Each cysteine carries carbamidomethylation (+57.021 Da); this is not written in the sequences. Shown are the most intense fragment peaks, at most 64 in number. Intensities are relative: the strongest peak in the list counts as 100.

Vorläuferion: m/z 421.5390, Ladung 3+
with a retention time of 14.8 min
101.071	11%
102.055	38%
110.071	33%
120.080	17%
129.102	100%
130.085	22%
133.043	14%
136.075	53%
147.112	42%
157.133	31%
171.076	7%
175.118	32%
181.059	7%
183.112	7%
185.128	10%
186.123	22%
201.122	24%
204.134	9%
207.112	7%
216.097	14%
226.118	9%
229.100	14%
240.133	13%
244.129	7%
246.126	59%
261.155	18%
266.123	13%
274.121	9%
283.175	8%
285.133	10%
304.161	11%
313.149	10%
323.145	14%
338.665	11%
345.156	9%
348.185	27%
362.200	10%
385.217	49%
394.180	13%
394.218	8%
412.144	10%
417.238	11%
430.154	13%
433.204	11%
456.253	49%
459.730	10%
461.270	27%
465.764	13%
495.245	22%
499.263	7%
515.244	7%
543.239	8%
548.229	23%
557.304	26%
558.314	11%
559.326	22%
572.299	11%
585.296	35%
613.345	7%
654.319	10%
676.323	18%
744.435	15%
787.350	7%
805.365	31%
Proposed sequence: CIAIEKDEER 99%
PTMs: only the fixed ones
Formula: C51H87N15O20S
Precursor mass error: -1.6 ppm
Backbone bonds with an ion: 8 of 9
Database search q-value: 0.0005
From protein: Adipose-secreted signaling protein (LOC116304549, A0A6P8IVK1)
Neutral mass: 1261.595 Da
Annotation:
175.12 y1
304.16 y2
433.20 y3
548.23 y4
676.32 y5
338.67 y5(2+)
805.37 y6
459.73 y7(2+)
495.25 y8(2+)
274.12 b2
345.16 b3
787.35 y6-H2O
394.18 y6-H2O(2+)
133.04 a1
246.13 a2
102.06 Imm-E

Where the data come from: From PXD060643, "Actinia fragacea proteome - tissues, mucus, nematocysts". The sample was obtained from Actinia fragacea. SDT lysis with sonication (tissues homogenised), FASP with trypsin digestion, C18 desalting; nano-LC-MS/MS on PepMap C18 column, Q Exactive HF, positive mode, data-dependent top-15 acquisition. The proteins were cleaved with trypsin. Mass spectrometer: Q Exactive HF.